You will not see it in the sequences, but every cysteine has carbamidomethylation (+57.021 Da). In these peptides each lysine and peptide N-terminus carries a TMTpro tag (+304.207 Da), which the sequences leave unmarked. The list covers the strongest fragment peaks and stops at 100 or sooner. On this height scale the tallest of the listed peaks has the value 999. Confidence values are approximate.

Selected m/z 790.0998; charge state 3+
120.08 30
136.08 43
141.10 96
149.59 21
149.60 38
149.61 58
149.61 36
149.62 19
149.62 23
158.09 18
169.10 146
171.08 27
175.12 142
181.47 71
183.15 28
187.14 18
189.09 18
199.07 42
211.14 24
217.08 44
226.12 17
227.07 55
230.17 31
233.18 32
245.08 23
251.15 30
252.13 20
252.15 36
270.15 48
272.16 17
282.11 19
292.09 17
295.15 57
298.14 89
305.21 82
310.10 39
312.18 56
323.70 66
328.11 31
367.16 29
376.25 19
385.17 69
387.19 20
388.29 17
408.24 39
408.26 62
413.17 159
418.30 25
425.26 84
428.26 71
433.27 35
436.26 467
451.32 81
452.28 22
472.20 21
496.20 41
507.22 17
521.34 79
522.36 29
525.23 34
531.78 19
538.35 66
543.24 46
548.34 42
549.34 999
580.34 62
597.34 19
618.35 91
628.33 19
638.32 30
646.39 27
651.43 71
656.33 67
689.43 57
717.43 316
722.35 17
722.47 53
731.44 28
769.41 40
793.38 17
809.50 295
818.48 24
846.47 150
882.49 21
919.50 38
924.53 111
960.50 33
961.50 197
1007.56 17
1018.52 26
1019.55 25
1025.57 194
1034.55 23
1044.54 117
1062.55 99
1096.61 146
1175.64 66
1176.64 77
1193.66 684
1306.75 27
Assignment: MLPAEDTLPATDSALILHR
Estimated probability: 99%
Competing matches: none in contention
Modified residues: only the fixed ones
Calculated monoisotopic mass: 2367.2793 Da
Explained intensity: 77%
Neutral mass: 2367.278 Da
Order taken from the database: none
Fragment matches:
int PA-CO 141.10
y1-NH3 158.09
int PA 169.10
y1 175.12
int LP-CO 183.15
int DT-CO 189.09
int DT-H2O 199.07
int LP 211.14
int DT 217.08
int ED-H2O 227.07
int ED 245.08
int LH 251.15
int PAT-H2O 252.13
int PAT 270.15
int SAL 272.16
y2-NH3 295.15
int PAE 298.14
cleaved tag 305.21
y2 312.18
int PATD 385.17
int DSAL 387.19
y3-NH3 408.24
a1 408.26
int PAED 413.17
y3 425.26
b1 436.26
int PATDS 472.20
a2 521.34
y4 538.35
int PATDSA 543.24
b2 549.34
y11²⁺ 597.34
b3 646.39
y5 651.43
a4 689.43
b4 717.43
y6 722.47
y7 809.50
a5 818.48
b5 846.47
y8 924.53
b6 961.50
y9-H2O 1007.56
y9 1025.57
a7 1034.55
b7-H2O 1044.54
b7 1062.55
y10 1096.61
y11-NH3 1176.64
y11 1193.66
y12 1306.75

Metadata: The study's record names Homo sapiens and Mus musculus. Sample conditions: run type: fraction series; material: hippocampus; tmt channels: wild type and Crbn knockout mice (4 each); fraction: 7. Peptides were produced with trypsin as the protease. Measured on Orbitrap Eclipse (HCD).